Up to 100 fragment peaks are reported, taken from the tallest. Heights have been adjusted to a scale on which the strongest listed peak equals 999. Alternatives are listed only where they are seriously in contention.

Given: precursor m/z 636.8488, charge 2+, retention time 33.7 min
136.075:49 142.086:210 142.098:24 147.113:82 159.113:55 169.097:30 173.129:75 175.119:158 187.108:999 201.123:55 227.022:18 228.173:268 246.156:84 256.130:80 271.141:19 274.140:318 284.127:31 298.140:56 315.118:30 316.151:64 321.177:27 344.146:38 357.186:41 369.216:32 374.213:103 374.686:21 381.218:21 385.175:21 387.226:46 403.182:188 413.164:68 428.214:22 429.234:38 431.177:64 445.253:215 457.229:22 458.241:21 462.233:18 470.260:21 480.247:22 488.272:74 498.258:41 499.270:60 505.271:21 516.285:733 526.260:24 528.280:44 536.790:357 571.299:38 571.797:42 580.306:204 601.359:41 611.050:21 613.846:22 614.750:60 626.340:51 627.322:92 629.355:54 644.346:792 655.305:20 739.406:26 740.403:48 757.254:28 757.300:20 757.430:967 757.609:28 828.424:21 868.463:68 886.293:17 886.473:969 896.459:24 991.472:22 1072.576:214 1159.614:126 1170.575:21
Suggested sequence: LSK(+58.01)ELQAAQAR
Estimated probability: 0.75
Alternatives: something unlisted (prob. 0.25)
Assignments: 175.12 (y1); 246.16 (y2); 374.21 (y3); 445.25 (y4); 516.29 (y5); 644.35 (y6); 757.43 (y7); 886.47 (y8); 1072.58 (y9); 536.79 (y9++); 1159.61 (y10); 580.31 (y10++); 201.12 (b2); 387.23 (b3); 629.36 (b5); 357.19 (y3-NH3); 627.32 (y6-NH3); 740.40 (y7-NH3); 868.46 (y8-H2O); 528.28 (y9-NH3++); 571.30 (y10-H2O++); 571.80 (y10-NH3++); 369.22 (b3-H2O); 498.26 (b4-H2O); 739.41 (b6-H2O); 505.27 (b9-H2O++); 173.13 (a2); 601.36 (a5); 256.13 (int SK(+58.01)-H2O); 271.14 (int QAA); 274.14 (int SK(+58.01)); 298.14 (int K(+58.01)E-H2O); 316.15 (int K(+58.01)E); 403.18 (int SK(+58.01)E); 429.23 (int K(+58.01)EL)

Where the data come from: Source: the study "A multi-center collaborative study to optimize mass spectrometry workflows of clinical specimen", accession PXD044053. The sample was prepared from Homo sapiens. Protease for the digest: trypsin. The method of fragmentation was HCD.